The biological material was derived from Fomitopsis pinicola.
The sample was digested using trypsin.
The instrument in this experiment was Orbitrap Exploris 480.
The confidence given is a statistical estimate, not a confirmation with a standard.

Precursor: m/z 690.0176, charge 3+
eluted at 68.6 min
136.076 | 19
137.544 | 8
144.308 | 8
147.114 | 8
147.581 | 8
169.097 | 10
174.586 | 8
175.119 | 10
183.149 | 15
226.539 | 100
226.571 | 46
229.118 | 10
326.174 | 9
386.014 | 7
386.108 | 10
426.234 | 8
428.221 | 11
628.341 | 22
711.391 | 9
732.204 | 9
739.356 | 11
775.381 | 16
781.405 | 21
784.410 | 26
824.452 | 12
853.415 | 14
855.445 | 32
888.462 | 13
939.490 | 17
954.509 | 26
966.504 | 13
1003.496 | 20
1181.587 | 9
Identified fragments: 628.341 y6, 781.405 b7, 1003.496 y9, 939.490 y9-CH4SO, 775.381 y7, 183.149 a2, 888.462 y8, 966.504 b9, 428.221 y4, 326.174 internal PID, 147.114 y1
Best hit: IPIDVNEANVDLM[+15.9949]SLSGHK
Assignment confidence: strong, 90%
Mods: oxidation on M13; Chemical formula: C88H146N24O31S; Cleavages seen: 8 of 18; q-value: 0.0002; Source protein: cysteine desulfurase (DAEQUDRAFT_726113, A0A165QQU0); Protein positions: 267-285; Measured neutral mass: 2067.031 Da